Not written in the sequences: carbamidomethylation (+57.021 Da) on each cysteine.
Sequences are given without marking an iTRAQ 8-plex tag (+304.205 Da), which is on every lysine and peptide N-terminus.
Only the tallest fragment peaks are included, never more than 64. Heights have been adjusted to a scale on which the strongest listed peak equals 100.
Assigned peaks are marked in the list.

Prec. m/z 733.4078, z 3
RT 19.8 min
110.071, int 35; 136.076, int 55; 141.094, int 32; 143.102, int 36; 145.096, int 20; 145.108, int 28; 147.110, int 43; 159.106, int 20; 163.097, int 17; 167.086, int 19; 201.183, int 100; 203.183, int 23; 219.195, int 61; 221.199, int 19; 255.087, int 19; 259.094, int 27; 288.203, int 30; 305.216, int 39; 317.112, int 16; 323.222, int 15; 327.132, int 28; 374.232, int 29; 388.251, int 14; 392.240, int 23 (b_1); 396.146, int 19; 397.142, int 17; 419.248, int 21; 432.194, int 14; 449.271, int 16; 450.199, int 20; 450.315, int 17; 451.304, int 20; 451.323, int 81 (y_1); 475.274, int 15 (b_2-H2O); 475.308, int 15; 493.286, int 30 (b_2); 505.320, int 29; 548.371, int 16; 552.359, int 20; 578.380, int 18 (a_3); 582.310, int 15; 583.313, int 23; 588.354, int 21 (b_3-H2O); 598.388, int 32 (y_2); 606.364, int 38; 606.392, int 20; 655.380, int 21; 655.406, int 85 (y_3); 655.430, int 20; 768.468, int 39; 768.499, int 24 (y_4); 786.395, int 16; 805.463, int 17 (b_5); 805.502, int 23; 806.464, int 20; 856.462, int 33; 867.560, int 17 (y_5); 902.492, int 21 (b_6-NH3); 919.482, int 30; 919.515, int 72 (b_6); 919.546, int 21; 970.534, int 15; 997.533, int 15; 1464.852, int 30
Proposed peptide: STLQANPNNSVIGFK (prob. 0.99)
Modifications: only the fixed ones
Chemical formula: C83[13C]14H160N26[15N]2O29
Theoretical neutral mass: 2197.2316 Da
Cleavages seen: 9 of 14
Measured neutral mass: 2197.202 Da

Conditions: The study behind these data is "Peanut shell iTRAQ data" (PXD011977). This sample is of Arachis hypogaea origin. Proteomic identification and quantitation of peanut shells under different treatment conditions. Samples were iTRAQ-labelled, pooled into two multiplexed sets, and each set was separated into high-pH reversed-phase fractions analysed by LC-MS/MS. Recorded for this sample: run type: fraction series; material: shell; extract: high-pH reversed-phase peptide fraction; itraq channels: mixed treatment conditions. Protease used: trypsin. The peptides were measured on TripleTOF 5600.